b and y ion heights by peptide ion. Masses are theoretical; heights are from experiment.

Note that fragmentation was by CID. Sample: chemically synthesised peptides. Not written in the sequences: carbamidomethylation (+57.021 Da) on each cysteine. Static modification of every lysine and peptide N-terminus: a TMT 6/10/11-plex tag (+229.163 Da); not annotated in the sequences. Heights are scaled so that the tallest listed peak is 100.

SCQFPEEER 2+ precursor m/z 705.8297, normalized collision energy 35
304.162 66 y2
317.202 8 b1
433.204 30 y3
477.233 13 b2
547.732 1 y8 2+
562.247 2 y4
605.291 49 b3
659.299 44 y5
752.360 100 b4
806.368 24 y6
849.413 3 b5
934.427 9 y7
978.455 60 b6
1094.457 16 y8
1107.498 87 b7
1236.540 36 b8

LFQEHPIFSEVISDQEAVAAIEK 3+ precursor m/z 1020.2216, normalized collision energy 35
343.254 1 b1
376.276 13 y1
442.745 3 b5 2+
505.318 25 y2
547.813 6 b7 2+
618.402 24 y3
621.348 6 b8 2+
651.859 1 y10 2+
664.864 2 b9 2+
689.440 42 y4
729.385 15 b10 2+
747.424 5 b4
760.477 66 y5
778.919 45 b11 2+
801.451 1 y13 2+
835.461 28 b12 2+
859.545 27 y6
878.977 8 b13 2+
884.483 15 b5
909.488 1 y15 2+
930.582 23 y7
936.491 28 b14 2+
981.536 3 b6
983.023 5 y16 2+
1000.520 18 b15 2+
1059.625 12 y8
1065.041 42 b16 2+
1088.091 1 y18 2+
1094.620 4 b7
1100.560 68 b17 2+
1150.094 100 b18 2+
1156.620 1 y19 2+
1185.613 86 b19 2+
1187.683 9 y9
1221.142 68 y20 2+
1241.688 2 b8
1277.673 40 b21 2+
1285.171 2 y21 2+
1302.710 6 y10
1328.720 1 b9
1342.194 31 b22 2+
1389.742 16 y11
1457.763 3 b10
1502.826 6 y12
1556.831 4 b11
1601.895 2 y13
1669.915 4 b12
1871.974 3 b14

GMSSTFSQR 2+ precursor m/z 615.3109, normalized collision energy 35
175.119 12 y1
269.143 7 y4 2+
287.192 18 b1
303.178 10 y2
363.182 2 y6 2+
390.210 32 y3
418.232 20 b2
505.264 22 b3
537.278 21 y4
592.296 70 b4
638.326 17 y5
693.344 73 b5
725.358 19 y6
812.390 72 y7
840.412 100 b6
927.444 56 b7
943.430 24 y8
1055.503 54 b8

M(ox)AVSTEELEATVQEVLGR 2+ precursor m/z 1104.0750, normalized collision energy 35
345.224 6 y3
377.206 10 b1
444.293 19 y4
448.243 12 b2
547.311 23 b3
573.336 11 y5
634.343 8 b4
672.362 1 y12 2+
701.394 28 y6
735.391 5 b5
800.462 56 y7
864.433 18 b6
880.457 1 y16 2+
901.510 41 y8
915.976 1 y17 2+
972.547 94 y9
993.476 36 b7
1106.560 5 b8
1214.674 59 y11
1235.603 41 b9
1306.640 24 b10
1343.717 61 y12
1407.688 12 b11
1472.759 35 y13
1506.756 3 b12
1573.807 36 y14
1634.814 6 b13
1660.839 100 y15
1759.907 27 y16
1763.857 8 b14
1830.944 32 y17
1862.926 6 b15
1976.010 5 b16

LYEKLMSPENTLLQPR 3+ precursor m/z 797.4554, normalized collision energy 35
272.172 9 y2
343.254 15 b1
400.230 4 y3
496.813 33 b4 2+
506.318 10 b2
513.314 11 y4
534.296 2 y9 2+
553.355 51 b5 2+
577.812 2 y10 2+
618.875 100 b6 2+
626.398 10 y5
635.360 22 b3
662.391 89 b7 2+
710.917 3 b8 2+
727.446 11 y6
775.439 35 b9 2+
832.460 24 b10 2+
841.489 28 y7
878.503 38 y13 2+
882.984 32 b11 2+
939.526 35 b12 2+
943.024 15 y14 2+
970.532 8 y8
992.618 4 b4
996.068 25 b13 2+
1024.556 55 y15 2+
1060.097 26 b14 2+
1067.584 73 y9
1105.702 5 b5
1108.624 26 b15 2+
1154.616 48 y10
1236.743 9 b6
1285.657 18 y11
1323.775 9 b7
1398.741 8 y12

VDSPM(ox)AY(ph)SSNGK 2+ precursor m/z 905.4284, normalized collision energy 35
329.239 9 b1
376.276 13 y1
433.297 8 y2
444.266 100 b2
482.721 1 y6 2+
531.298 30 b3
547.340 5 y3
591.757 1 y8 2+
628.350 8 b4
634.372 7 y4
640.283 2 y9 2+
721.404 13 y5
741.313 2 y11 2+
775.386 11 b5
846.423 8 b6
964.434 5 y6
1035.471 8 y7
1089.453 5 b7
1176.485 2 b8
1182.506 14 y8
1263.517 5 b9
1279.559 22 y9
1366.591 47 y10
1377.560 4 b10
1434.581 5 b11
1481.618 11 y11

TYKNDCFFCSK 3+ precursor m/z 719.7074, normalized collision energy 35
331.218 3 b1
376.276 5 y1
426.273 2 b3 2+
463.308 10 y2
483.295 6 b4 2+
494.281 1 b2
540.808 100 b5 2+
620.823 14 b6 2+
623.338 21 y3
694.358 23 b7 2+
767.892 18 b8 2+
770.407 18 y4
832.420 4 y9 2+
847.907 5 b9 2+
851.539 2 b3
891.423 4 b10 2+
913.952 15 y10 2+
917.475 7 y5
965.582 4 b4
1077.506 40 y6
1080.609 4 b5
1192.533 2 y7
1306.576 2 y8
1387.708 1 b7

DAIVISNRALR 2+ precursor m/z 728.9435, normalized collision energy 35
345.197 12 b1
359.240 3 y3
415.254 1 y7 2+
416.234 6 b2
515.341 2 y4
521.330 1 y9 2+
529.318 9 b3
549.827 4 b8 2+
556.849 100 y10 2+
585.346 2 b9 2+
628.387 11 b4
629.384 4 y5
641.888 10 b10 2+
716.416 5 y6
741.471 5 b5
828.503 3 b6
829.500 5 y7
928.569 6 y8
942.546 2 b7
1041.653 2 y9
1098.647 2 b8
1112.690 9 y10
1169.684 1 b9
1282.768 12 b10

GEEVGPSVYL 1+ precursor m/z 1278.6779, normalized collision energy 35
416.234 14 b2
545.277 59 b3
578.318 1 y5
635.340 1 y6
644.345 61 b4
701.367 48 b5
734.408 2 y7
798.419 5 b6
885.452 42 b7
984.520 94 b8
1147.583 100 b9

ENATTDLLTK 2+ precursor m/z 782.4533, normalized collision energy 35
359.213 15 b1
376.276 27 y1
460.287 1 y6 2+
473.256 41 b2
477.323 33 y2
544.293 15 b3
546.329 1 y8 2+
590.407 20 y3
603.351 1 y9 2+
645.341 13 b4
703.492 96 y4
746.388 10 b5
818.518 16 y5
861.415 100 b6
919.566 17 y6
974.499 24 b7
1020.614 19 y7
1087.583 24 b8
1091.651 14 y8
1188.631 13 b9
1205.694 17 y9

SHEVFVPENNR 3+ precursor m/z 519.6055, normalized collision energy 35
315.154 13 y5 2+
341.690 2 b4 2+
403.205 4 y3
415.224 100 b5 2+
454.261 6 b2
464.758 49 b6 2+
532.247 4 y4
583.304 7 b3
629.300 79 y5
682.372 11 b4
728.369 11 y6
829.441 8 b5
875.437 15 y7
928.509 10 b6

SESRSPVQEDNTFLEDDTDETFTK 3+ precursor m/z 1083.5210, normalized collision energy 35
345.193 1 b4 2+
376.276 5 y1
446.245 11 b2
477.323 11 y2
486.769 2 b7 2+
533.277 1 b3
550.799 5 b8 2+
615.320 12 b9 2+
624.392 17 y3
650.809 1 y9 2+
672.833 90 b10 2+
689.378 6 b4
725.440 20 y4
729.855 15 b11 2+
771.872 11 y11 2+
776.410 3 b5
780.379 16 b12 2+
845.406 8 y12 2+
853.913 23 b13 2+
854.482 50 y5
895.930 1 y13 2+
910.455 31 b14 2+
952.952 5 y14 2+
969.509 17 y6
972.531 6 b7
974.976 45 b15 2+
1010.465 6 y15 2+
1032.490 100 b16 2+
1070.557 23 y7
1074.987 4 y16 2+
1090.003 9 b17 2+
1100.590 6 b8
1140.527 9 b18 2+
1185.584 44 y8
1188.550 10 y18 2+
1198.040 42 b19 2+
1229.632 8 b9
1237.076 2 y19 2+
1262.562 25 b20 2+
1280.592 3 y20 2+
1300.611 28 y9
1313.086 12 b21 2+
1344.659 12 b10
1358.643 3 y21 2+
1386.620 13 b22 2+
1402.159 11 y22 2+
1429.653 21 y10
1437.144 5 b23 2+
1458.702 6 b11
1466.680 5 y23 2+
1542.737 17 y11
1559.750 3 b12
1689.806 8 y12
1706.818 5 b13
1790.853 3 y13
1819.902 2 b14
1904.896 19 y14
1948.945 1 b15

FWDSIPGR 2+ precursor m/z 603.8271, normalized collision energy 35
175.119 2 y1
329.193 10 y3
377.239 8 b1
442.277 2 y4
529.309 100 y5
563.318 4 b2
644.336 4 y6
678.345 92 b3
765.377 8 b4
830.416 11 y7
878.461 18 b5
1032.535 5 b7